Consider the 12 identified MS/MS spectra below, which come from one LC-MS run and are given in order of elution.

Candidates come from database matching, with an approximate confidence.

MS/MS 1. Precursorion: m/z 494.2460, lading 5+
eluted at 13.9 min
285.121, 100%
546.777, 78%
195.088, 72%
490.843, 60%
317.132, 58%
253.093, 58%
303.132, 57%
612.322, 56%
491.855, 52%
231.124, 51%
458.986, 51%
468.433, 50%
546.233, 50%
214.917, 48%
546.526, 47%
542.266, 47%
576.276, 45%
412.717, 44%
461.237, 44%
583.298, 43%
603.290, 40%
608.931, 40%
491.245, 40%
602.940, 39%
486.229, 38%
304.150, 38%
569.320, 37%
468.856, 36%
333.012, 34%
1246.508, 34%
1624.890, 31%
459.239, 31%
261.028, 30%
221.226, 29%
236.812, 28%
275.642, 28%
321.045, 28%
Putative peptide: HDWGHEKQRKHNLGHGHKHE
Confidence: 90%
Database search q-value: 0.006
Fragment ions: 285.12 y2 | 275.64 y4++ | 304.15 y5++ | 612.32 y15+++ | 253.09 b2 | 317.13 b5++ | 490.84 precursor-NH3^5

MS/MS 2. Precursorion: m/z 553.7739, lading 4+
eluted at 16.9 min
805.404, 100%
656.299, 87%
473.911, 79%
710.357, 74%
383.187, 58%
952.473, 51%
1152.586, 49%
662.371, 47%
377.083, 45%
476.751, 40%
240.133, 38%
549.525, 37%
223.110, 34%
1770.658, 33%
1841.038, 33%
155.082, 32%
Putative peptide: KESSSHHPGIAEFPSRGKSSS
Confidence: 90%
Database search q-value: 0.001
Fragment ions: 805.40 y8 | 952.47 y9 | 476.75 y9++ | 1152.59 y11 | 710.36 y14++ | 473.91 y14+++ | 656.30 b6 | 240.13 b2-H2O | 549.53 precursor-NH3++++ | 155.08 internal PG

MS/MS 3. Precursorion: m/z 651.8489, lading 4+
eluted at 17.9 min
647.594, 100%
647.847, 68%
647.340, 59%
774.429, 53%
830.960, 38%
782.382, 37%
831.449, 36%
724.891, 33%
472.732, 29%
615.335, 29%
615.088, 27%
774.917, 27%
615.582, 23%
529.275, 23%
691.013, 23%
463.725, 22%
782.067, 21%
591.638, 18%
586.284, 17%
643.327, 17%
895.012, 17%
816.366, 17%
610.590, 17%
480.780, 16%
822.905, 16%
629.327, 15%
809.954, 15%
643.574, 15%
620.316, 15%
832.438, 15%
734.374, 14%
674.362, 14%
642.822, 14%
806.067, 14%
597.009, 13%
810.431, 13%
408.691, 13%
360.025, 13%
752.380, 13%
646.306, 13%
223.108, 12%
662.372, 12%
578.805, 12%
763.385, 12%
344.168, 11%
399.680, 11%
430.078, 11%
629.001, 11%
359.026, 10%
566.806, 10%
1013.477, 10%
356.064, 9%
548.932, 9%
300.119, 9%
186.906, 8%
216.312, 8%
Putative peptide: REYHTEKLVTSKGDKELRTGKE
Confidence: 90%
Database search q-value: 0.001
Fragment ions: 832.44 y7 | 480.78 y8++ | 566.81 y10++ | 674.36 y12++ | 724.89 y13++ | 774.43 y14++ | 830.96 y15++ | 895.01 y16++ | 597.01 y16+++ | 586.28 b4 | 344.17 b5++ | 816.37 b6 | 408.69 b6++ | 472.73 b7++ | 529.28 b8++ | 578.81 b9++ | 629.33 b10++ | 822.91 b14++ | 591.64 b15+++ | 399.68 b6-H2O++ | 463.73 b7-H2O++ | 620.32 b10-H2O++ | 647.34 precursor-H2O++++ | 647.59 precursor-NH3++++ | 647.85 precursor-NH3++++ 13C

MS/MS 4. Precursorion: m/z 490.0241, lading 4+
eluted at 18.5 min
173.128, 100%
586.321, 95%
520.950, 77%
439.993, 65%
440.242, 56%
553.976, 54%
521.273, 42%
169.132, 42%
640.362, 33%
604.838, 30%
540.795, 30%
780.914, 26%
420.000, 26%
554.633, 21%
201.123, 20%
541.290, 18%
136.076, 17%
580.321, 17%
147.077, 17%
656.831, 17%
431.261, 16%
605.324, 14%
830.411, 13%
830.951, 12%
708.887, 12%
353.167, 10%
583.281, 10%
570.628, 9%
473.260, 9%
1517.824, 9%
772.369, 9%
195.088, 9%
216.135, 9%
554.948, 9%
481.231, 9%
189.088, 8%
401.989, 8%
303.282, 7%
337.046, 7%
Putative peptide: SLPVGSHAKVSSPQPRGPR
Confidence: 90%
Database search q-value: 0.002
Fragment ions: 540.80 y10++ | 604.84 y11++ | 640.36 y12++ | 708.89 y13++ | 780.91 y15++ | 520.95 y15+++ | 553.98 y16+++ | 586.32 y17+++ | 439.99 y17++++ | 201.12 b2 | 541.29 b6 | 173.13 a2 | 440.24 y17++++ 13C

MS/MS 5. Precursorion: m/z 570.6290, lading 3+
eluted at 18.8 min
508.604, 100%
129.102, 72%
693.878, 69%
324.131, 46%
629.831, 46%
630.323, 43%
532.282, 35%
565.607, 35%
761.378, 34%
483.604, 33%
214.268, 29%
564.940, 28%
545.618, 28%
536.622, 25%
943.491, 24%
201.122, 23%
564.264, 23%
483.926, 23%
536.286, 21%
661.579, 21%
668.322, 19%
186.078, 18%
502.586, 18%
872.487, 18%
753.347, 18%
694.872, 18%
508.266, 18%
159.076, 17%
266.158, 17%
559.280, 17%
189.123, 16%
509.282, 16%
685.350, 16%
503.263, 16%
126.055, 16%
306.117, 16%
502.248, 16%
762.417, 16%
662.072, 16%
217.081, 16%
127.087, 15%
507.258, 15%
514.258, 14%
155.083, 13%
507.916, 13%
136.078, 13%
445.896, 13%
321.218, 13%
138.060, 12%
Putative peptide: DAHKSEVAHRFKDLG
Confidence: 90%
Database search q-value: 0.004
Fragment ions: 189.12 y2 | 872.49 y7 | 629.83 y11++ | 693.88 y12++ | 762.42 y13++ | 508.60 y13+++ | 324.13 b3 | 761.38 b13++ | 306.12 b3-H2O | 694.87 b12-H2O++ | 159.08 a2

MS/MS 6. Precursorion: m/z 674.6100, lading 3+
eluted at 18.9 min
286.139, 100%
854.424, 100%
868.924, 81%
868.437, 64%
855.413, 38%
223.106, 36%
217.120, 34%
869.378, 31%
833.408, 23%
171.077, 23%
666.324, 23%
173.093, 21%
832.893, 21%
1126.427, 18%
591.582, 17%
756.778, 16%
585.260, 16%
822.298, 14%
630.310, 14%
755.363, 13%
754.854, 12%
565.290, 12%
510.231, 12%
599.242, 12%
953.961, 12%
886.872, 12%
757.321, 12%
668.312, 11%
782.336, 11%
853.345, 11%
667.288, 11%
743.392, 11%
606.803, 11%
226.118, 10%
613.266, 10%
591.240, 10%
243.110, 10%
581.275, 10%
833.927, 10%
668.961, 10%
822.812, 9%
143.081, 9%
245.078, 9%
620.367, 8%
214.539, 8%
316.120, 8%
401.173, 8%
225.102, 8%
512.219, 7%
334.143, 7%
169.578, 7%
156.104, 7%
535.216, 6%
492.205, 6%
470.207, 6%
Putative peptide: SYKMADEAGSEADHEGTHS
Confidence: 99%
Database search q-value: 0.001
Fragment ions: 243.11 y2 | 401.17 y4 | 667.29 y6 | 334.14 y6++ | 853.35 y8 | 535.22 y10++ | 1126.43 y11 | 599.24 y12++ | 510.23 b4 | 581.28 b5 | 225.10 y2-H2O | 512.22 y5-H2O | 223.11 a2

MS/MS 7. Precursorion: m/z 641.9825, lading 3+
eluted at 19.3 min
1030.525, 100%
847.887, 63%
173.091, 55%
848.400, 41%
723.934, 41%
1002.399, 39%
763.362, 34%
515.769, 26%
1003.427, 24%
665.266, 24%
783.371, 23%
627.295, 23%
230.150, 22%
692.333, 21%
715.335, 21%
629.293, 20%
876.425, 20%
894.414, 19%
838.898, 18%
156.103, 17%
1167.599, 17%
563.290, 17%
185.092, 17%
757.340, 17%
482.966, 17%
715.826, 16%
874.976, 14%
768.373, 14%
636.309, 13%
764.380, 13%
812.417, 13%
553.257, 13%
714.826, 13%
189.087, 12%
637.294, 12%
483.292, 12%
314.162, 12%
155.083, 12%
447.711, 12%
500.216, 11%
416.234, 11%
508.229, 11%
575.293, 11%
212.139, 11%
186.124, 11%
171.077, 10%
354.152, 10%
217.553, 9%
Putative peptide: TKESSSHHPGIAEFPSRG
Confidence: 90%
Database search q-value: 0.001
Fragment ions: 563.29 y5 | 692.33 y6 | 763.36 y7 | 1030.53 y10 | 515.77 y10++ | 1167.60 y11 | 783.37 y15++ | 847.89 y16++ | 230.15 b2 | 757.34 b7 | 894.41 b8 | 447.71 b8++ | 575.29 y11-H2O++ | 838.90 y16-H2O++ | 212.14 b2-H2O | 636.31 precursor-NH3+++ | 185.09 internal PS

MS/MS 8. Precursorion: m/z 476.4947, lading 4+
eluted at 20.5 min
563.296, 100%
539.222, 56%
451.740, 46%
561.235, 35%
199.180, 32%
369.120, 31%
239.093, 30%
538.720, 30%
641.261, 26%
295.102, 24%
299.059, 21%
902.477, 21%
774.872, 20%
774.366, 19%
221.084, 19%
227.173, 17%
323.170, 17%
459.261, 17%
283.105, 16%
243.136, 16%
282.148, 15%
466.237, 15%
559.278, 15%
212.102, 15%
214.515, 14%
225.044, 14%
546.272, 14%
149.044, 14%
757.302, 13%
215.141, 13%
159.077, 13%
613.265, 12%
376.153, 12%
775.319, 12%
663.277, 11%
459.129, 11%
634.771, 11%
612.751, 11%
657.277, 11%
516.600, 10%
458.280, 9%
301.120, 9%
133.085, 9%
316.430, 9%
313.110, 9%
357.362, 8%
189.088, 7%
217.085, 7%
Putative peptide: ILESEEKGDPNKPSGFR
Confidence: 90%
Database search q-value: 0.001
Fragment ions: 466.24 y4 | 282.15 y5++ | 902.48 y8 | 451.74 y8++ | 774.37 y14++ | 227.17 b2 | 199.18 a2 | 774.87 y14++ 13C

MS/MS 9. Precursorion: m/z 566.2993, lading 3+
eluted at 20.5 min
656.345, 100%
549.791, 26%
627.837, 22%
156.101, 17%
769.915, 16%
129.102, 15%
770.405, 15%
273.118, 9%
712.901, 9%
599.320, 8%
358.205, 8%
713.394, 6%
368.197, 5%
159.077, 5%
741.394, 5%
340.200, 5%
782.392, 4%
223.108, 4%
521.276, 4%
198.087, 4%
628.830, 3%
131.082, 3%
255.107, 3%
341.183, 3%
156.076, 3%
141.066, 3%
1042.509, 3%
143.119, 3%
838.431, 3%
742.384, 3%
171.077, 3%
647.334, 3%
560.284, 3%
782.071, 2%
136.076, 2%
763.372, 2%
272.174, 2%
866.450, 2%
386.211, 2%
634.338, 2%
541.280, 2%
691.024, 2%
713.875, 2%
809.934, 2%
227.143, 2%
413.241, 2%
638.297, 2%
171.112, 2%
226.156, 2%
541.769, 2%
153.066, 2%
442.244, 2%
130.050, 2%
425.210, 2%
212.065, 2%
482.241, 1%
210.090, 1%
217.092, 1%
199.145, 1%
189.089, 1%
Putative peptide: GTGGIGGVGGTGGVGNRAPR
Confidence: 90%
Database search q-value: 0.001
Fragment ions: 272.17 y2 | 442.24 y9++ | 521.28 y11++ | 549.79 y12++ | 627.84 y14++ | 712.90 y16++ | 741.39 y17++ | 769.92 y18++ | 159.08 b2 | 273.12 b4 | 386.21 b5 | 599.32 b8 | 656.35 b9 | 866.45 y9-NH3 | 541.28 y12-NH3++ | 647.33 y15-H2O++ | 141.07 b2-H2O | 198.09 b3-H2O | 255.11 b4-H2O | 368.20 b5-H2O | 425.21 b6-H2O | 482.24 b7-H2O | 131.08 a2 | 143.12 internal GI-CO | 171.11 internal GI

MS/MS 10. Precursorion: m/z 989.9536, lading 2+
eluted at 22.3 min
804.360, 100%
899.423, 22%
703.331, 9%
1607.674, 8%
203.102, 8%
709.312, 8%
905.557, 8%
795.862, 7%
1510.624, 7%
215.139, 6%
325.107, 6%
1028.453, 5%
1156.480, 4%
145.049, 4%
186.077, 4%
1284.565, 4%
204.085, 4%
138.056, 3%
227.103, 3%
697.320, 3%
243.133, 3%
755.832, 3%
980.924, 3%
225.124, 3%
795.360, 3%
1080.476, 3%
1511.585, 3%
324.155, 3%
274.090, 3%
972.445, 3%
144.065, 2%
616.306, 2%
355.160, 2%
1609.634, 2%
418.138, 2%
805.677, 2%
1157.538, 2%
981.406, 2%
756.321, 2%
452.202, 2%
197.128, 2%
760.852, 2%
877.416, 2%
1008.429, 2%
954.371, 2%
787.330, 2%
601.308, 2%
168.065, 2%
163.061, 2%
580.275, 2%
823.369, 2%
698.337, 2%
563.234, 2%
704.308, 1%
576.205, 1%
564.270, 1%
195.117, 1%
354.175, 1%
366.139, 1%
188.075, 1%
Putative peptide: ELEPPEQQEPGERQEPS
Confidence: 99%
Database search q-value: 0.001
Fragment ions: 203.10 y2 | 616.31 y5 | 899.42 y8 | 1028.45 y9 | 1284.57 y11 | 755.83 y13++ | 804.36 y14++ | 243.13 b2 | 823.37 b7 | 1080.48 b9 | 795.36 y14-H2O++ | 795.86 y14-NH3++ | 225.12 b2-H2O | 215.14 a2 | 980.92 precursor-H2O++ | 227.10 internal EP | 324.16 internal EPP | 355.16 internal PEQ | 697.32 internal PGERQE | 709.31 internal PPEQQE

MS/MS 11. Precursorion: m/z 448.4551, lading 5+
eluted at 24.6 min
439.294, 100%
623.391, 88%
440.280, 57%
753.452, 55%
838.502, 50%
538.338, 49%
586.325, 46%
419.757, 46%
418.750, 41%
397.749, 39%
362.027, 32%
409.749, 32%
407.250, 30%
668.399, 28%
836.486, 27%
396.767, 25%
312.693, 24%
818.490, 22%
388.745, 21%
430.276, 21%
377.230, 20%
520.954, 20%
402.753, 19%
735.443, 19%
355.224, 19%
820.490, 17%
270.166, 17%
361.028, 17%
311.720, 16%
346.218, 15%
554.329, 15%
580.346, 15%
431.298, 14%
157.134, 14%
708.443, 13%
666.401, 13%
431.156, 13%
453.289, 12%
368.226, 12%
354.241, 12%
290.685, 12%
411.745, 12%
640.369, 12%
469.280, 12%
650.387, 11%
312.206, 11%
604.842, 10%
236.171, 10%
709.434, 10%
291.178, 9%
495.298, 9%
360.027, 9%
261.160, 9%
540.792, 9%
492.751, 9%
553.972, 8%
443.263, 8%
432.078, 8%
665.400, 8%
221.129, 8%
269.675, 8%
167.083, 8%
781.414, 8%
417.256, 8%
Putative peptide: ALPSLPVGSHAKVSSPQPRGPR
Confidence: 90%
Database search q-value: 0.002
Fragment ions: 540.79 y10++ | 604.84 y11++ | 640.37 y12++ | 520.95 y15+++ | 553.97 y16+++ | 586.33 y17+++ | 735.44 b8 | 157.13 a2

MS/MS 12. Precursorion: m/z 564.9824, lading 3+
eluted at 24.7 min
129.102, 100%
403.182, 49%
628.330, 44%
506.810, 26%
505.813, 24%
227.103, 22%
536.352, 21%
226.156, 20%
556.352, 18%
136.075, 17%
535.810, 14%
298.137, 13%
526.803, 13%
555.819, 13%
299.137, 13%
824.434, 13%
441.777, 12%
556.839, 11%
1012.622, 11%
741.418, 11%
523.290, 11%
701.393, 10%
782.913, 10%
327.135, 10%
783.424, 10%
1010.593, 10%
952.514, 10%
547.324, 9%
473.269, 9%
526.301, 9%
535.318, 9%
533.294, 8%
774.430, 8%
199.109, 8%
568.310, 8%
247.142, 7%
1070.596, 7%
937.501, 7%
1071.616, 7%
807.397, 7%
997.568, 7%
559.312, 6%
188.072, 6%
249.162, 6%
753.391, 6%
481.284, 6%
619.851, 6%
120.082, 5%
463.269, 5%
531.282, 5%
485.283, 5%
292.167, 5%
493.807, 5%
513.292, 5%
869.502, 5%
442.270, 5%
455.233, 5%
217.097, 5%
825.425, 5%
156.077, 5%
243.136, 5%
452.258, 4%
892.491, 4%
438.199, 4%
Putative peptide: KYYLQGAKIPKPEAS
Confidence: 99%
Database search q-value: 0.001
Fragment ions: 403.18 y4 | 531.28 y5 | 628.33 y6 | 741.42 y7 | 869.50 y8 | 997.57 y10 | 619.85 y12++ | 701.39 y13++ | 782.91 y14++ | 292.17 b2 | 455.23 b3 | 568.31 b4 | 753.39 b6 | 824.43 b7 | 952.51 b8 | 438.20 b3-NH3 | 807.40 b7-NH3 | 559.31 precursor-NH3+++ | 298.14 internal PEA | 523.29 internal PKPEA | 136.08 immonium Y

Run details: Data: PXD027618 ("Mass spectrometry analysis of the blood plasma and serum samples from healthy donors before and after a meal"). The sample was obtained from Homo sapiens. Healthy donors gave serum before a meal and 3, 5, 7 and 9 h after a meal to follow how microbiota-derived (non-human) peptides in the bloodstream change over time after food intake. Serum peptidomes were searched against a combined human and human-microbiota protein database. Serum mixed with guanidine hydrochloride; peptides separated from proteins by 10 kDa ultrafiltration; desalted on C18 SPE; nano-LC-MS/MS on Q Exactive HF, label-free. Sample details: material: blood serum; clinical group: healthy; extract: endogenous peptides (below 10 kDa ultrafiltrate, C18 desalted). Take into account that no protease digestion was applied to these peptides. These spectra were measured on Q Exactive HF.